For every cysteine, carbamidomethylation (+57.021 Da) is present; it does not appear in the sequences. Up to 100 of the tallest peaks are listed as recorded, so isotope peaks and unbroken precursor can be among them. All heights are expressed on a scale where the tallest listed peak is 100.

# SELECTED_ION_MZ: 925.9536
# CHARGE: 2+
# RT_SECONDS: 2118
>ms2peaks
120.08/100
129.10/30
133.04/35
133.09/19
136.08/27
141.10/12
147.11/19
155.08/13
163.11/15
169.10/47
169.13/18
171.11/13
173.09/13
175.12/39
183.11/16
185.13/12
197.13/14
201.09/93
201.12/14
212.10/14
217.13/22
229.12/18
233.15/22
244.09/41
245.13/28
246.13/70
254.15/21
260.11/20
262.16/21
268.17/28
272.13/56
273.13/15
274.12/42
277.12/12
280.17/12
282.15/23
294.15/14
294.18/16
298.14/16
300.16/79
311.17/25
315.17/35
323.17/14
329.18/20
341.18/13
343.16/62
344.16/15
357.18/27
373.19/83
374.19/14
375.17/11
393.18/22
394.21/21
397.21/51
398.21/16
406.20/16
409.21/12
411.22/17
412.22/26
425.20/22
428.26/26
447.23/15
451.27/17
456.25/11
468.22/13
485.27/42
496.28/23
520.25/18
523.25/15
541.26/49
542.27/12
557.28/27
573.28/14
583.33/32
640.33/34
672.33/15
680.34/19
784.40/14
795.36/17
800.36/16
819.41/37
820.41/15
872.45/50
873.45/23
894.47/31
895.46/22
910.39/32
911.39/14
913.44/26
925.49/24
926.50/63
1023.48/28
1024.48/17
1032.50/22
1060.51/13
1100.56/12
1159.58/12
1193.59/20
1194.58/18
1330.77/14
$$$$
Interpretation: EAVFPFQPGSVAEVCIT, 99%
Modifications: only the fixed ones
Calculated mass: 1849.8920 Da
Share of listed intensity explained: 20%
Backbone bonds with an ion: 8 of 16
Protein match: Galectin-1 (LGALS1, P09382)
Protein positions: 75-91
Termini: one end was not made by the enzyme
Explained peaks: Imm-F at 120.08, Imm-C(cam) at 133.04, a(2) at 173.09, b(2) at 201.09, y(2) at 233.15, b(3)-H2O at 282.15, b(3) at 300.16, y(3)-H2O at 375.17, y(3) at 393.18, b(4) at 447.23, b(7) at 819.41, b(7) iso1 at 820.41, y(10) at 1032.50, b(10) at 1060.51, b(11) at 1159.58

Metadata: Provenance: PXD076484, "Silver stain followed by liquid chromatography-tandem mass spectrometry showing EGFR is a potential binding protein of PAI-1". The origin of the sample is Homo sapiens. Anti-Flag affinity gel immunoprecipitation from Panc-1 lysates, Flag-peptide elution, gel electrophoresis with silver stain, LC-MS/MS on Q Exactive Plus. Sample conditions: strain: Panc-1; material: pancreatic ductal adenocarcinoma cells; treatment: pull-down with bait Flag-PAI-1; extract: anti-Flag immunoprecipitate. Enzymatic digestion was performed using trypsin. The spectra come from Q Exactive Plus, and fragmentation was by HCD.